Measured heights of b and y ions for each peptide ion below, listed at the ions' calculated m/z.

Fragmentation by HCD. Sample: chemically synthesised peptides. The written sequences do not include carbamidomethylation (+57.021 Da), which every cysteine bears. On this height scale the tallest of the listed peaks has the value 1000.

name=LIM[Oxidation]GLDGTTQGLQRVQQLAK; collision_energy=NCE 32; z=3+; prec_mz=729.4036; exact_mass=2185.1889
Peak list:
peak 907.000 1000 <y17++>
peak 821.947 912 <y15++>
peak 980.518 747 <y18++>
peak 764.434 698 <y14++>
peak 227.175 426 <b2+>
peak 218.150 219 <y2+>
peak 374.211 216 <b3+>
peak 147.113 206 <y1+>
peak 878.489 200 <y16++>
peak 685.399 165 <y12++>
peak 431.232 146 <b4+>
peak 331.234 128 <y3+>
peak 1140.685 110 <y10+>
peak 735.923 75 <y13++>
peak 634.875 68 <y11++>
peak 459.293 66 <y4+>
peak 1037.060 43 <y19++>
peak 686.420 39 <y6+>
peak 587.351 34 <y5+>
peak 842.521 31 <y7+>
peak 544.316 26 <b5+>
peak 570.846 23 <y10++>

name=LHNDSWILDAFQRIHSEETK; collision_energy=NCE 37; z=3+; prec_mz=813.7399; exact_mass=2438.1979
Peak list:
peak 251.150 1000 <b2+>
peak 147.113 313 <y1+>
peak 248.160 269 <y2+>
peak 673.347 180 <y11++>
peak 1460.713 177 <y12+>
peak 1095.035 168 <y18++>
peak 1573.797 149 <y13+>
peak 1345.686 144 <y11+>
peak 730.337 143 <y6+>
peak 593.278 128 <y5+>
peak 1094.526 126 <b9+>
peak 787.402 91 <y13++>
peak 1274.649 85 <y10+>
peak 365.193 84 <b3+>
peak 753.331 80 <b6+>
peak 1038.013 71 <y17++>
peak 1127.580 65 <y9+>
peak 843.421 56 <y7+>
peak 637.828 53 <y10++>
peak 843.944 53 <y14++>

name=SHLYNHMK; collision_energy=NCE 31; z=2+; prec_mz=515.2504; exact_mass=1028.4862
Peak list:
peak 225.098 1000 <b2+>
peak 805.403 773 <y6+>
peak 692.318 404 <y5+>
peak 338.182 279 <b3+>
peak 471.734 266 <y7++>
peak 147.113 207 <y1+>
peak 376.677 203 <b6++>
peak 752.347 157 <b6+>
peak 278.153 130 <y2+>
peak 615.289 97 <b5+>
peak 415.212 77 <y3+>
peak 529.255 68 <y4+>
peak 883.388 35 <b7+>
peak 501.246 25 <b4+>
peak 442.198 23 <b7++>

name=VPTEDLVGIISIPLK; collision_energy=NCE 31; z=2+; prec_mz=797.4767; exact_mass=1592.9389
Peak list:
peak 357.250 1000 <y3+>
peak 747.943 446 <y14++>
peak 840.555 429 <y8+>
peak 655.330 281 <b6+>
peak 939.624 206 <y9+>
peak 147.113 193 <y1+>
peak 670.450 168 <y6+>
peak 1397.825 167 <y13+>
peak 197.128 165 <b2+>
peak 557.366 127 <y5+>
peak 754.398 127 <b7+>
peak 1167.735 113 <y11+>
peak 542.246 112 <b5+>
peak 924.504 102 <b9+>
peak 1052.708 79 <y10+>
peak 470.334 77 <y4+>
peak 1296.777 74 <y12+>
peak 298.176 71 <b3+>
peak 811.420 61 <b8+>
peak 260.197 59 <y2+>
peak 783.534 53 <y7+>
peak 427.219 48 <b4+>

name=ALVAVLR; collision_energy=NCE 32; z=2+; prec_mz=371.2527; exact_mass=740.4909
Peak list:
peak 557.377 1000 <y5+>
peak 458.309 936 <y4+>
peak 175.119 667 <y1+>
peak 185.128 419 <b2+>
peak 387.271 252 <y3+>
peak 288.203 99 <y2+>
peak 284.197 76 <b3+>
peak 670.461 30 <y6+>
peak 279.192 8 <y5++>

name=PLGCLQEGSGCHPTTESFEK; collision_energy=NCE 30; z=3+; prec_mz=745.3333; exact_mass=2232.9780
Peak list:
peak 1012.428 1000 <y18++>
peak 938.447 848 <y8+>
peak 211.144 463 <b2+>
peak 718.809 312 <y13++>
peak 903.902 281 <y16++>
peak 1068.970 280 <y19++>
peak 147.113 273 <y1+>
peak 783.330 244 <y14++>
peak 847.360 236 <y15++>
peak 428.196 216 <b4+>
peak 268.166 213 <b3+>
peak 510.256 187 <y4+>
peak 469.727 162 <y8++>
peak 276.155 140 <y2+>
peak 1436.611 130 <y13+>
peak 648.777 130 <b12++>
peak 541.280 115 <b5+>
peak 740.346 114 <y6+>
peak 983.917 104 <y17++>
peak 669.339 100 <b6+>
peak 906.388 99 <b17++>
peak 423.224 96 <y3+>
peak 1075.505 93 <y9+>
peak 862.872 90 <b16++>
peak 841.394 87 <y7+>
peak 1565.654 84 <y14+>
peak 798.381 79 <b7+>
peak 1292.558 70 <y11+>
peak 538.256 69 <y9++>
peak 1159.487 69 <b11+>
peak 639.298 68 <y5+>
peak 1044.443 53 <b19++>
peak 646.782 49 <y11++>
peak 1296.546 46 <b12+>
peak 690.298 45 <y12++>
peak 618.272 42 <y10++>
peak 999.456 42 <b10+>
peak 1235.536 39 <y10+>
peak 1379.590 38 <y12+>
peak 942.435 25 <b9+>
peak 747.827 20 <b14++>

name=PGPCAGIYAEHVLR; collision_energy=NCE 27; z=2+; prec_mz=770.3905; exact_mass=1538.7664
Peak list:
peak 693.353 1000 <y12++>
peak 1057.579 507 <y9+>
peak 887.473 484 <y7+>
peak 721.864 377 <y13++>
peak 1128.616 249 <y10+>
peak 483.202 196 <b5+>
peak 724.410 172 <y6+>
peak 524.330 133 <y4+>
peak 412.165 103 <b4+>
peak 175.119 96 <y1+>
peak 1000.557 95 <y8+>
peak 540.224 94 <b6+>
peak 1288.647 87 <y11+>
peak 155.081 63 <b2+>
peak 644.827 57 <y11++>
peak 288.203 56 <y2+>
peak 1016.451 47 <b10+>
peak 816.371 44 <b8+>
peak 1365.662 41 <b13+>
peak 387.271 24 <y3+>
peak 1252.578 23 <b12+>
peak 1442.721 22 <y13+>
peak 1385.699 15 <y12+>
peak 252.134 11 <b3+>

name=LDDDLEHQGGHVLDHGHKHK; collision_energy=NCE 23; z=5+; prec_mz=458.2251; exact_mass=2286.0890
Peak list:
peak 372.207 1000 <y6++>
peak 648.658 805 <y17+++>
peak 229.118 743 <b2+>
peak 147.113 696 <y1+>
peak 610.315 659 <y16+++>
peak 572.621 653 <y15+++>
peak 529.606 534 <y14+++>
peak 658.797 483 <b12++>
peak 429.720 427 <y7++>
peak 725.377 147 <y13++>
peak 441.234 146 <y12+++>
peak 284.172 144 <y2+>
peak 303.677 133 <y5++>
peak 515.571 133 <b14+++>
peak 486.262 128 <y8++>
peak 275.166 75 <y4++>

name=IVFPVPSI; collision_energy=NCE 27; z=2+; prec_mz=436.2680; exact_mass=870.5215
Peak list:
peak 316.187 1000 <y3+>
peak 213.160 509 <b2+>
peak 132.102 363 <y1+>
peak 457.281 309 <b4+>
peak 556.349 262 <b5+>
peak 219.134 248 <y2+>
peak 659.376 159 <y6+>
peak 360.228 137 <b3+>

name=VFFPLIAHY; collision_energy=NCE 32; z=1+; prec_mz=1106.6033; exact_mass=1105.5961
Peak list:
peak 319.140 1000 <y2+>
peak 390.177 439 <y3+>
peak 713.398 429 <y6+>
peak 247.144 278 <b2+>
peak 394.213 266 <b3+>
peak 491.265 217 <b4+>
peak 503.261 171 <y4+>
peak 604.349 159 <b5+>
peak 717.433 152 <b6+>
peak 860.466 131 <y7+>
peak 788.471 102 <b7+>
peak 925.529 91 <b8+>

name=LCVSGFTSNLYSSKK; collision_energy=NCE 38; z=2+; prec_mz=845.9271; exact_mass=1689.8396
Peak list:
peak 274.122 1000 <b2+>
peak 1318.664 381 <y12+>
peak 612.335 320 <y5+>
peak 449.272 304 <y4+>
peak 1027.542 236 <y9+>
peak 1231.632 185 <y11+>
peak 1417.732 167 <y13+>
peak 926.494 150 <y8+>
peak 362.240 130 <y3+>
peak 725.419 111 <y6+>
peak 839.462 101 <y7+>
peak 1174.610 95 <y10+>
peak 373.190 87 <b3+>
peak 275.208 85 <y2+>
peak 147.113 71 <y1+>
peak 460.222 45 <b4+>
peak 789.385 35 <y14++>
peak 852.392 23 <b8+>
peak 616.320 19 <y11++>

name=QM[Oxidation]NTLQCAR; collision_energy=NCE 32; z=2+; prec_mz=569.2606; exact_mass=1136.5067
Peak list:
peak 534.245 1000 <y4+>
peak 862.420 875 <y7+>
peak 647.329 762 <y5+>
peak 406.187 635 <y3+>
peak 748.377 369 <y6+>
peak 175.119 208 <y1+>
peak 246.156 175 <y2+>
peak 276.101 123 <b2+>
peak 1009.455 65 <y8+>

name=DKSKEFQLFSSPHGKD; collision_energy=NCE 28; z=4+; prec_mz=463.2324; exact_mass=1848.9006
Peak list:
peak 536.267 1000 <y14+++>
peak 134.045 922 <y1+>
peak 727.337 626 <y7+>
peak 437.706 597 <y8++>
peak 494.248 595 <y9++>
peak 553.273 420 <y5+>
peak 277.140 369 <y5++>
peak 456.220 365 <y4+>
peak 578.965 265 <y15+++>
peak 319.161 246 <y3+>
peak 640.305 222 <y6+>
peak 874.405 210 <y8+>
peak 364.172 205 <y7++>
peak 558.278 195 <y10++>
peak 244.129 163 <b2+>
peak 262.140 156 <y2+>
peak 488.759 151 <b8++>
peak 863.426 115 <b7+>
peak 185.096 115 <y5+++>
peak 530.263 110 <b14+++>
peak 421.544 103 <y11+++>
peak 432.217 96 <b7++>